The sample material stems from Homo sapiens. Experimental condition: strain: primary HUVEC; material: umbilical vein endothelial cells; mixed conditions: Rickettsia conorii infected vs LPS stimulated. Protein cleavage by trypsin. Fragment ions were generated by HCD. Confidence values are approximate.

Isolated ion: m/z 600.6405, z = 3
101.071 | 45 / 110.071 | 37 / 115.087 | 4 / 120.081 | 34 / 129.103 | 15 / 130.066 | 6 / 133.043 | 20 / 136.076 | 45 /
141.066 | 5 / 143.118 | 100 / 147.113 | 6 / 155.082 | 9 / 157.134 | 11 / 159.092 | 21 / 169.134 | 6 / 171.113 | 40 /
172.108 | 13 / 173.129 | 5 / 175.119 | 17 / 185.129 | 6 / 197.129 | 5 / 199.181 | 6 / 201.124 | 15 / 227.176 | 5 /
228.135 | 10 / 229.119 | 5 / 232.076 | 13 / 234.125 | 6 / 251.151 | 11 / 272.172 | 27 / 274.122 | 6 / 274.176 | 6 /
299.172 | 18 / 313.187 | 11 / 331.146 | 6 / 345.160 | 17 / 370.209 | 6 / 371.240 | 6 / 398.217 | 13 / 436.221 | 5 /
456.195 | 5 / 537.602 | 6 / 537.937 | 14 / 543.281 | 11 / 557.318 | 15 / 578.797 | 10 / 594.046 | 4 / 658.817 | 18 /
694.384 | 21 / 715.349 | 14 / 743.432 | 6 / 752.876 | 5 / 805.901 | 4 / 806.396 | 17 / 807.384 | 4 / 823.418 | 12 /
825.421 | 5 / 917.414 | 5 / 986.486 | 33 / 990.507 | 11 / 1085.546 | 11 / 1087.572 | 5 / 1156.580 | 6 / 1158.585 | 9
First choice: AVQALC(cam)AVYEHWVPR with an M+1 precursor - probable, 90%
Mods: carbamidomethylation on C6 | Chemical formula: C82H123N23O21S | Intensity explained: 72% | Stretches of unproven order: A1-V2
Fragment ions: 143.118 -> a2, 136.076 -> imm. Y, 101.071 -> imm. Q, 171.113 -> b2, 110.071 -> imm. H, 986.486 -> y7, 272.172 -> y2, 694.384 -> y5, 159.092 -> imm. W, 133.043 -> imm. C(cam), 658.817 -> y10^2, 299.172 -> b3, 175.119 -> y1, 806.396 -> y6-NH3, 345.160 -> internal ALC(cam), 557.318 -> y4, 715.349 -> y11^2, 232.076 -> internal C(cam)A, 823.418 -> y6, 543.281 -> y8^2, 1085.546 -> y8, 313.187 -> internal QAL, 157.134 -> internal AL-CO, 228.135 -> internal VQ, 578.797 -> y9^2, 185.129 -> internal AL, 370.209 -> b4, 169.134 -> internal VP-CO, 371.240 -> y3, 331.146 -> internal C(cam)AV, 1156.580 -> y9, 274.122 -> internal LC(cam), 197.129 -> internal VP, 805.901 -> y13-H2O^2